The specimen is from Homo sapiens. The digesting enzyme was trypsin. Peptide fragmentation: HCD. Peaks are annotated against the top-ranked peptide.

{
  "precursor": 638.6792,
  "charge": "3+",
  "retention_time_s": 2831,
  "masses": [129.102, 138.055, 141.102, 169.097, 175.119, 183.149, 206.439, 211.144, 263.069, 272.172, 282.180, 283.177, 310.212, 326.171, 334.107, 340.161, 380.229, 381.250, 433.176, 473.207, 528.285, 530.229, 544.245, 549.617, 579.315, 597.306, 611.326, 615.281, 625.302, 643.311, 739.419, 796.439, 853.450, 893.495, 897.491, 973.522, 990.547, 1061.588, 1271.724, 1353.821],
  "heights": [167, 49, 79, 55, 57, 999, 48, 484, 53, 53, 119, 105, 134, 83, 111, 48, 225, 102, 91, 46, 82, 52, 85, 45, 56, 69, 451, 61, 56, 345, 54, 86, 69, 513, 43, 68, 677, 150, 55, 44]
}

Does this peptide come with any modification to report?
Yes, list oxidation on M5.

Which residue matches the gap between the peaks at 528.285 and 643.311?
A difference of 115.026 is observed; it matches aspartate (D), residue mass 115.027.

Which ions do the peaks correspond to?
141.10  int(AP-28)
169.10  int(AP)
175.12  y1
183.15  a2
211.14  b2
263.07  int(M[+15.9949]D)
272.17  y2
282.18  int(PIA)
283.18  int(PGK)
310.21  b3
326.17  int(DPI)
334.11  int(AM[+15.9949]D)
340.16  int(PQN)
380.23  int(PPGK)
381.25  b4
433.18  int(VAM[+15.9949]D)
473.21  int(M[+15.9949]DPI)
528.29  b5
579.32  b6-64
611.33  y5
625.30  b6-18
643.31  b6
739.42  y6
796.44  y7
853.45  b8
893.50  y8
973.52  y9-17
990.55  y9
1061.59  y10
1271.72  y12

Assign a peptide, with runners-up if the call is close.
PIVAM[+15.9949]DPIAPPGKPQNPR
Confidence: 0.99

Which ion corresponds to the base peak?
The annotation at m/z 183.149 is a2, which stands for the first 2 residues (PI), charge 1+, minus CO.

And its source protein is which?
Titin (TTN, Q8WZ42), residues 30950 to 30967.

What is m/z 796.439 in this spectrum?
What appears at m/z 796.439 is y7, namely the last 7 residues (GKPQNPR), charge 1+.